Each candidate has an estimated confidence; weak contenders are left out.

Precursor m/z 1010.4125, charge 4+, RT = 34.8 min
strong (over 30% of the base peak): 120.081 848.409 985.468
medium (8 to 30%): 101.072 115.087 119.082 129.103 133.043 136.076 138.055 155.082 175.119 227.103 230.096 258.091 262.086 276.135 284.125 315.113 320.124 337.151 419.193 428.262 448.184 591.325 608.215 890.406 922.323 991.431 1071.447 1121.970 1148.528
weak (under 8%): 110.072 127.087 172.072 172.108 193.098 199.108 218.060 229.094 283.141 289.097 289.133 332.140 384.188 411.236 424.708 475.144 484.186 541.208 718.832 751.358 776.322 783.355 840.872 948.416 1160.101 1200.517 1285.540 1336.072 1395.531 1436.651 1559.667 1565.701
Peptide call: DGFQC[Carbamidomethyl]GPC[Carbamidomethyl]PEGYTGNGVTC[Carbamidomethyl]SDVDEC[Carbamidomethyl]KYHPC[Carbamidomethyl]YPGVR (confident)
Elemental formula: C168H244N48O59S5
Monoisotopic mass: 4037.6172 Da
Precursor error: +0.9 ppm
Intensity explained: 84%
Organism: Equus caballus
Assigned peaks:
* 175.119 = y1
* 428.262 = y4
* 591.325 = y5
* 751.358 = y6
* 848.409 = y7
* 424.708 = y7²⁺
* 985.468 = y8
* 1148.528 = y9
* 1436.651 = y11
* 718.832 = y11²⁺
* 1565.701 = y12
* 783.355 = y12²⁺
* 840.872 = y13²⁺
* 890.406 = y14²⁺
* 991.431 = y16²⁺
* 1071.447 = y17²⁺
* 1121.970 = y18²⁺
* 1285.540 = y22²⁺
* 1336.072 = y23²⁺
* 320.124 = b3
* 448.184 = b4
* 608.215 = b5
* 922.323 = b8
* 411.236 = y4-NH3
* 127.087 = internal GP-CO
* 155.082 = internal GP
* 172.072 = internal GN
* 199.108 = internal PE-CO
* 218.060 = internal C[Carbamidomethyl]G
* 227.103 = internal PE
* 229.094 = internal GNG
* 230.096 = internal PC[Carbamidomethyl]-CO
* 258.091 = internal PC[Carbamidomethyl]
* 262.086 = internal TC[Carbamidomethyl]
* 276.135 = internal FQ
* 284.125 = internal PEG
* 289.097 = internal QC[Carbamidomethyl]
* 289.133 = internal C[Carbamidomethyl]K
* 315.113 = internal C[Carbamidomethyl]GP
* 475.144 = internal C[Carbamidomethyl]GPC[Carbamidomethyl]
* 484.186 = internal PC[Carbamidomethyl]PE
* 541.208 = internal PC[Carbamidomethyl]PEG
* 101.072 = immonium Q
* 110.072 = immonium H
* 120.081 = immonium F
* 133.043 = immonium C(cam)
* 136.076 = immonium Y

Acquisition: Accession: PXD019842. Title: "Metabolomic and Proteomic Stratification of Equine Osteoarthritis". The origin of the sample is Equus caballus. Protease for the digest: trypsin. Source instrument: Q Exactive.